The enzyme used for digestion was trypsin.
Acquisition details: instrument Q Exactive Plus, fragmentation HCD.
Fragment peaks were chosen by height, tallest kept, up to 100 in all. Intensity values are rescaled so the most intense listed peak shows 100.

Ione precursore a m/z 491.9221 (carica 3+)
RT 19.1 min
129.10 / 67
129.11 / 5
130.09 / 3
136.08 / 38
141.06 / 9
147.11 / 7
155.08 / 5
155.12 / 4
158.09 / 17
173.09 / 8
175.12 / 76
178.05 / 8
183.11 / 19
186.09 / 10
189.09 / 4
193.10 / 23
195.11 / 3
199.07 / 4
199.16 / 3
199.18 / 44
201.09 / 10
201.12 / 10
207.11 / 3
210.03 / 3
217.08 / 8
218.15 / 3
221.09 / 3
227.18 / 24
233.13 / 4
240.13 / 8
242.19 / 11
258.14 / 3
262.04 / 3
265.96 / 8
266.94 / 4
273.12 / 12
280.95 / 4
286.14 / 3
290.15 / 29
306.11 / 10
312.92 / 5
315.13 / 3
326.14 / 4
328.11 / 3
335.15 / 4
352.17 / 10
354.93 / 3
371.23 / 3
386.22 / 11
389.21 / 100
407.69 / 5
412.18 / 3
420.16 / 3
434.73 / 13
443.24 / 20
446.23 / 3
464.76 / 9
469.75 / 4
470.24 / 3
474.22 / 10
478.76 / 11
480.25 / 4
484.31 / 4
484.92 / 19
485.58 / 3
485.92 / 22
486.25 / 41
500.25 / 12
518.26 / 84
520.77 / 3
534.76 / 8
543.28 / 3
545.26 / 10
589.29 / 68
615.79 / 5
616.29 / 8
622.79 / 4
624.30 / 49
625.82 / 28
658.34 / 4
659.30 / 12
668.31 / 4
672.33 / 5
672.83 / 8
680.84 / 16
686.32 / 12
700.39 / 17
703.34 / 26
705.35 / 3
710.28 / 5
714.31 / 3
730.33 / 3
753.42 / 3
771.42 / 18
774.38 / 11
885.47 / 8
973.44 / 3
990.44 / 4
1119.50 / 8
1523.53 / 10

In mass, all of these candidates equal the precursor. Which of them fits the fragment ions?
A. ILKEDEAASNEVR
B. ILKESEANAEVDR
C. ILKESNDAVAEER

ILKESEANAEVDR, candidate B.

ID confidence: 99%
Matched peaks: y1 (175.12), y2 (290.15), y3 (389.21), y3++ (195.11), y4 (518.26), y5 (589.29), y6 (703.34), y6++ (352.17), y7 (774.38), y9 (990.44), y10 (1119.50), y11++ (624.30), y12++ (680.84), b2 (227.18), b4 (484.31), b6 (700.39), b7 (771.42), b7++ (386.22), b8 (885.47), b8++ (443.24), b9++ (478.76), b10++ (543.28), y1-NH3 (158.09), y2-NH3 (273.12), y4-H2O (500.25), y5-H2O++ (286.14), y6-NH3 (686.32), y11-NH3++ (615.79), y12-NH3++ (672.33), b7-H2O (753.42), b8-NH3++ (434.73), b9-H2O++ (469.75), b9-NH3++ (470.24), b10-NH3++ (534.76), a2 (199.18), prec-H2O+++ (485.92), prec-NH3+++ (486.25), EA-CO internal (173.09), AN internal (186.09), ES-CO internal (189.09), ES-H2O internal (199.07), EA internal (201.09), ES internal (217.08), KE-H2O internal (240.13), LK internal (242.19), KE internal (258.14), EAN internal (315.13), LKE internal (371.23), KESE internal (474.22), immonium R (129.11)